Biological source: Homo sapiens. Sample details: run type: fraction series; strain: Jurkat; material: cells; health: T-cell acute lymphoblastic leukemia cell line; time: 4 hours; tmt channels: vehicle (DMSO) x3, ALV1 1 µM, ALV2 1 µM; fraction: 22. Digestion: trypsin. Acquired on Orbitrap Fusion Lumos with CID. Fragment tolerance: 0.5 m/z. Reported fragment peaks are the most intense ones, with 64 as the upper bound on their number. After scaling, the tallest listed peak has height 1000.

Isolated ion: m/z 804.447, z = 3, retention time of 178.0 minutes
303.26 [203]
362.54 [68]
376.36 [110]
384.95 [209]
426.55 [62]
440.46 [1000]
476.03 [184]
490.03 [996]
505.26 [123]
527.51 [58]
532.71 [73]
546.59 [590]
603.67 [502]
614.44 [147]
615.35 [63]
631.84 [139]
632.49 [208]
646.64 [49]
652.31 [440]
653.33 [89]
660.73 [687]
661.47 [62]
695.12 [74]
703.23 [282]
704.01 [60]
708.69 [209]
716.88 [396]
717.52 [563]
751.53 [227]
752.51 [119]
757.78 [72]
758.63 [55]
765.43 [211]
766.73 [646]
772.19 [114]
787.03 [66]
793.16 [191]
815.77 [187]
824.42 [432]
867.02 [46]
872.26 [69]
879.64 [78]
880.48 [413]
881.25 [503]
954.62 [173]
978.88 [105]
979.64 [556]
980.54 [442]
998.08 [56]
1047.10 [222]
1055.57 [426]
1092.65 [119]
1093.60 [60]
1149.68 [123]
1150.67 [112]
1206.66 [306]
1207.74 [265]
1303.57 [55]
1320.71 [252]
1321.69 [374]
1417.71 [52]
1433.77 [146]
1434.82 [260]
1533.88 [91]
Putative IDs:
#1 (+229.16)-IIASHQVLNGGIVDIFSDQR - very high
Chemical formula: C104[13C]4H176N29[15N]O32; Calculated mass: 2410.3171 Da; Matched intensity: 69%; Cleavages seen: 16 of 19; Protein match: Microtubule-actin cross-linking factor 1, isoforms 1/2/3/4/5 (MACF1, Q9UPN3); Residues: 2725-2744; Species: Homo sapiens; Precursor neutral mass: 2410.319 Da
Fragment assignments:
- 303.26: y(2)
- 376.36: b(5)++
- 440.46: b(6)++
- 490.03: b(7)++
- 505.26: y(4)
- 527.51: b(3)
- 546.59: b(8)++
- 603.67: b(9)++ or y(11)++
- 614.44: b(4)
- 615.35: b(4) isotope
- 631.84: b(10)++
- 652.31: y(5)
- 653.33: y(5) isotope
- 660.73: b(11)++ or y(12)++
- 716.88: b(12)++
- 751.53: b(5)
- 752.51: b(5) isotope
- 765.43: y(6)
- 766.73: b(13)++
- 824.42: b(14)++
- 879.64: b(6)
- 880.48: y(7)
- 978.88: y(18)++
- 979.64: y(8)
- 980.54: y(8) isotope
- 1055.57: b(18)++
- 1092.65: y(9)
- 1093.60: y(9) isotope
- 1149.68: y(10)
- 1150.67: y(10) isotope
- 1206.66: y(11)
- 1207.74: y(11) isotope
- 1320.71: y(12)
- 1433.77: y(13)